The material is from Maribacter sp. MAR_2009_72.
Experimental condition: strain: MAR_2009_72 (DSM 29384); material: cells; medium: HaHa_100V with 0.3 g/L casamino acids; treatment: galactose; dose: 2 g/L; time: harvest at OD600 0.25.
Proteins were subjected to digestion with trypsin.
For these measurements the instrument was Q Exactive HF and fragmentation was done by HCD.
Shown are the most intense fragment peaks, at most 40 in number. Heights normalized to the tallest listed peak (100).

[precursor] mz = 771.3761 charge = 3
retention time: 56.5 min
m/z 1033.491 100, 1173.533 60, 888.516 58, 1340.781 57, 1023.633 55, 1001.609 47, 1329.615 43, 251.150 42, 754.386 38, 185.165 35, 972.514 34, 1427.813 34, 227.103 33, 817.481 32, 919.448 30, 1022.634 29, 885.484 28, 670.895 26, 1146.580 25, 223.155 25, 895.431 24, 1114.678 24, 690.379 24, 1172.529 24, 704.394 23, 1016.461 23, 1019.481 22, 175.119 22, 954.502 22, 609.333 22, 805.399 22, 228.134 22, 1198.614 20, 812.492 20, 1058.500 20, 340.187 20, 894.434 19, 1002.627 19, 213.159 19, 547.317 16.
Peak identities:
mz,ion
175.119,y1
547.317,y5
690.379,y6
805.399,y7
919.448,y8
1033.491,y9
1146.580,y10
1019.481,b10
1016.461,y9-NH3
228.134,int(GAV)
Sequence: EFKDGTGAVNFINNDE(me)TTGIR
Match probability: 0.40
Measured neutral mass: 2311.106 Da